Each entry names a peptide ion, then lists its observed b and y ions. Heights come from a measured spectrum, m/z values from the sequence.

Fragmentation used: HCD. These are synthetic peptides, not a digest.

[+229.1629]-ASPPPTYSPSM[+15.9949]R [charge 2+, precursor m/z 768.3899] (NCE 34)
moz=175.119 | y=13 | label=y(1)
moz=301.207 | y=54 | label=b(1)
moz=388.239 | y=100 | label=b(2)
moz=477.721 | y=3 | label=y(8)++
moz=485.292 | y=5 | label=b(3)
moz=506.239 | y=2 | label=y(4)
moz=526.247 | y=12 | label=y(9)++
moz=574.774 | y=15 | label=y(10)++
moz=582.345 | y=2 | label=b(4)
moz=593.271 | y=3 | label=y(5)
moz=780.445 | y=7 | label=b(6)
moz=943.509 | y=11 | label=b(7)
moz=954.435 | y=6 | label=y(8)
moz=1030.541 | y=13 | label=b(8)
moz=1051.488 | y=8 | label=y(9)
moz=1148.541 | y=21 | label=y(10)
moz=1235.573 | y=8 | label=y(11)

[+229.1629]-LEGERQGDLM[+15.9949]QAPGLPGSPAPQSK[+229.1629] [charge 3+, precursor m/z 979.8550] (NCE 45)
moz=343.254 | y=15 | label=b(1)
moz=344.713 | y=12 | label=y(4)++
moz=376.276 | y=23 | label=y(1)
moz=407.735 | y=6 | label=b(5)++
moz=463.308 | y=44 | label=y(2)
moz=472.297 | y=17 | label=b(2)
moz=500.275 | y=2 | label=b(7)++
moz=529.318 | y=6 | label=b(3)
moz=557.788 | y=60 | label=b(8)++
moz=591.366 | y=16 | label=y(3)
moz=614.330 | y=9 | label=b(9)++
moz=658.361 | y=16 | label=b(4)
moz=687.848 | y=3 | label=b(10)++
moz=688.419 | y=100 | label=y(4)
moz=751.877 | y=3 | label=b(11)++
moz=759.456 | y=13 | label=y(5)
moz=787.396 | y=3 | label=b(12)++
moz=814.462 | y=7 | label=b(5)
moz=856.509 | y=23 | label=y(6)
moz=864.433 | y=1 | label=b(14)++
moz=942.521 | y=3 | label=b(6)
moz=943.541 | y=4 | label=y(7)
moz=999.542 | y=3 | label=b(7)
moz=1000.562 | y=7 | label=y(8)
moz=1114.569 | y=31 | label=b(8)
moz=1227.653 | y=5 | label=b(9)

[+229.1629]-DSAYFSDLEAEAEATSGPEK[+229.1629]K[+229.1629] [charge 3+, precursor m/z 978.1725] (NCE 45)
moz=345.197 | y=29 | label=b(1)
moz=367.270 | y=2 | label=y(2)++
moz=376.276 | y=20 | label=y(1)
moz=432.229 | y=33 | label=b(2)
moz=480.318 | y=3 | label=y(4)++
moz=503.266 | y=65 | label=b(3)
moz=508.829 | y=3 | label=y(5)++
moz=552.345 | y=3 | label=y(6)++
moz=666.330 | y=91 | label=b(4)
moz=733.534 | y=9 | label=y(2)
moz=813.398 | y=23 | label=b(5)
moz=900.430 | y=9 | label=b(6)
moz=959.629 | y=8 | label=y(4)
moz=1015.457 | y=100 | label=b(7)
moz=1016.650 | y=6 | label=y(5)
moz=1103.682 | y=7 | label=y(6)
moz=1128.541 | y=11 | label=b(8)
moz=1204.730 | y=4 | label=y(7)
moz=1257.584 | y=9 | label=b(9)
moz=1275.767 | y=3 | label=y(8)
moz=1328.621 | y=3 | label=b(10)

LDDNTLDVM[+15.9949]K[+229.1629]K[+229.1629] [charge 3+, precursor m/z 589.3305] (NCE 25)
moz=229.118 | y=21 | label=b(2)
moz=344.145 | y=12 | label=b(3)
moz=367.270 | y=10 | label=y(2)++
moz=376.276 | y=10 | label=y(1)
moz=440.788 | y=29 | label=y(3)++
moz=458.188 | y=7 | label=b(4)
moz=490.322 | y=31 | label=y(4)++
moz=547.836 | y=100 | label=y(5)++
moz=559.236 | y=13 | label=b(5)
moz=604.378 | y=90 | label=y(6)++
moz=654.902 | y=38 | label=y(7)++
moz=672.320 | y=3 | label=b(6)
moz=711.923 | y=24 | label=y(8)++
moz=769.437 | y=47 | label=y(9)++
moz=787.347 | y=3 | label=b(7)
moz=826.950 | y=36 | label=y(10)++

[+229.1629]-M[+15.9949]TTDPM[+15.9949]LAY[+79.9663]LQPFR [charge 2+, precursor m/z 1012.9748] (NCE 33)
moz=175.119 | y=20 | label=y(1)
moz=377.206 | y=18 | label=b(1)
moz=419.240 | y=38 | label=y(3)
moz=478.253 | y=7 | label=b(2)
moz=547.299 | y=7 | label=y(4)
moz=579.301 | y=4 | label=b(3)
moz=660.383 | y=6 | label=y(5)
moz=666.315 | y=6 | label=y(10)++
moz=694.328 | y=100 | label=b(4)
moz=903.412 | y=7 | label=y(6)
moz=938.416 | y=5 | label=b(6)
moz=974.450 | y=10 | label=y(7)
moz=1051.500 | y=3 | label=b(7)
moz=1087.534 | y=9 | label=y(8)
moz=1331.622 | y=54 | label=y(10)
moz=1446.649 | y=3 | label=y(11)
moz=1547.696 | y=4 | label=y(12)
moz=1606.710 | y=4 | label=b(11)
moz=1648.744 | y=4 | label=y(13)

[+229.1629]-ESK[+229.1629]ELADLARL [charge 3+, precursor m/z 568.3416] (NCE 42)
moz=132.102 | y=3 | label=y(1)
moz=288.203 | y=3 | label=y(2)
moz=359.240 | y=28 | label=y(3)
moz=402.255 | y=5 | label=b(3)++
moz=446.245 | y=3 | label=b(2)
moz=466.776 | y=21 | label=b(4)++
moz=472.324 | y=36 | label=y(4)
moz=523.318 | y=13 | label=b(5)++
moz=558.837 | y=9 | label=b(6)++
moz=587.351 | y=3 | label=y(5)
moz=616.350 | y=100 | label=b(7)++
moz=629.390 | y=1 | label=y(9)++
moz=658.388 | y=7 | label=y(6)
moz=672.892 | y=18 | label=b(8)++
moz=708.411 | y=12 | label=b(9)++
moz=771.472 | y=5 | label=y(7)
moz=786.461 | y=1 | label=b(10)++
moz=900.515 | y=2 | label=y(8)

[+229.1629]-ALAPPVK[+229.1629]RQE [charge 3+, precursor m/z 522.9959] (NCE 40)
moz=148.060 | y=1 | label=y(1)
moz=276.119 | y=2 | label=y(2)
moz=301.207 | y=29 | label=b(1)
moz=395.243 | y=2 | label=y(4)++
moz=414.291 | y=39 | label=b(2)
moz=432.220 | y=3 | label=y(3)
moz=485.328 | y=100 | label=b(3)
moz=493.303 | y=4 | label=y(6)++
moz=541.830 | y=46 | label=y(7)++
moz=568.384 | y=11 | label=b(7)++
moz=577.348 | y=11 | label=y(8)++
moz=582.381 | y=3 | label=b(4)
moz=633.890 | y=11 | label=y(9)++
moz=778.502 | y=2 | label=b(6)
moz=789.478 | y=1 | label=y(4)
moz=985.599 | y=5 | label=y(6)
moz=1082.652 | y=11 | label=y(7)
moz=1153.689 | y=2 | label=y(8)

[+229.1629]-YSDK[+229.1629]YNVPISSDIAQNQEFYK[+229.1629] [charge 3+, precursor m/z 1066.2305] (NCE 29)
moz=376.276 | y=39 | label=y(1)
moz=393.234 | y=9 | label=b(1)
moz=476.779 | y=4 | label=b(4)++
moz=539.339 | y=39 | label=y(2)
moz=558.310 | y=9 | label=b(5)++
moz=595.292 | y=35 | label=b(3)
moz=615.332 | y=78 | label=b(6)++
moz=664.866 | y=100 | label=b(7)++
moz=686.407 | y=48 | label=y(3)
moz=713.393 | y=17 | label=b(8)++
moz=769.935 | y=35 | label=b(9)++
moz=813.451 | y=13 | label=b(10)++
moz=815.450 | y=35 | label=y(4)
moz=856.967 | y=4 | label=b(11)++
moz=914.480 | y=96 | label=b(12)++
moz=934.983 | y=9 | label=y(14)++
moz=943.509 | y=26 | label=y(5)
moz=952.550 | y=4 | label=b(4)
moz=971.022 | y=30 | label=b(13)++
moz=1006.541 | y=26 | label=b(14)++
moz=1057.552 | y=57 | label=y(6)
moz=1070.570 | y=17 | label=b(15)++
moz=1115.614 | y=4 | label=b(5)
moz=1127.591 | y=9 | label=b(16)++
moz=1185.610 | y=30 | label=y(7)
moz=1191.621 | y=4 | label=b(17)++
moz=1229.657 | y=30 | label=b(6)
moz=1256.142 | y=4 | label=b(18)++
moz=1256.647 | y=48 | label=y(8)
moz=1301.699 | y=17 | label=y(18)++
moz=1328.725 | y=52 | label=b(7)
moz=1369.731 | y=13 | label=y(9)
moz=1484.758 | y=9 | label=y(10)
moz=1538.862 | y=4 | label=b(9)
moz=1571.790 | y=9 | label=y(11)
moz=1658.822 | y=13 | label=y(12)
moz=1827.953 | y=4 | label=b(12)
moz=1868.959 | y=17 | label=y(14)

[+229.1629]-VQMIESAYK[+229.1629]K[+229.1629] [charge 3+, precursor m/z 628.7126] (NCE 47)
moz=329.239 | y=95 | label=b(1)
moz=367.270 | y=3 | label=y(2)++
moz=376.276 | y=66 | label=y(1)
moz=448.802 | y=3 | label=y(3)++
moz=457.297 | y=100 | label=b(2)
moz=484.321 | y=4 | label=y(4)++
moz=527.837 | y=6 | label=y(5)++
moz=588.338 | y=47 | label=b(3)
moz=592.358 | y=6 | label=y(6)++
moz=648.900 | y=2 | label=y(7)++
moz=701.422 | y=14 | label=b(4)
moz=714.420 | y=2 | label=y(8)++
moz=733.534 | y=7 | label=y(2)
moz=778.450 | y=2 | label=y(9)++
moz=830.464 | y=15 | label=b(5)
moz=896.597 | y=6 | label=y(3)
moz=917.496 | y=11 | label=b(6)
moz=967.634 | y=3 | label=y(4)
moz=988.534 | y=5 | label=b(7)
moz=1054.666 | y=4 | label=y(5)
moz=1151.597 | y=2 | label=b(8)
moz=1183.709 | y=4 | label=y(6)
moz=1296.793 | y=2 | label=y(7)

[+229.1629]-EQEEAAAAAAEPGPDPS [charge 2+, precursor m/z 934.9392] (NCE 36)
moz=203.103 | y=58 | label=y(2)
moz=359.213 | y=10 | label=b(1)
moz=415.182 | y=13 | label=y(4)
moz=472.204 | y=8 | label=y(5)
moz=487.271 | y=6 | label=b(2)
moz=569.257 | y=100 | label=y(6)
moz=616.314 | y=14 | label=b(3)
moz=745.357 | y=24 | label=b(4)
moz=816.394 | y=27 | label=b(5)
moz=887.431 | y=48 | label=b(6)
moz=958.468 | y=42 | label=b(7)
moz=1029.505 | y=31 | label=b(8)
moz=1100.542 | y=33 | label=b(9)
moz=1171.579 | y=24 | label=b(10)
moz=1300.622 | y=22 | label=b(11)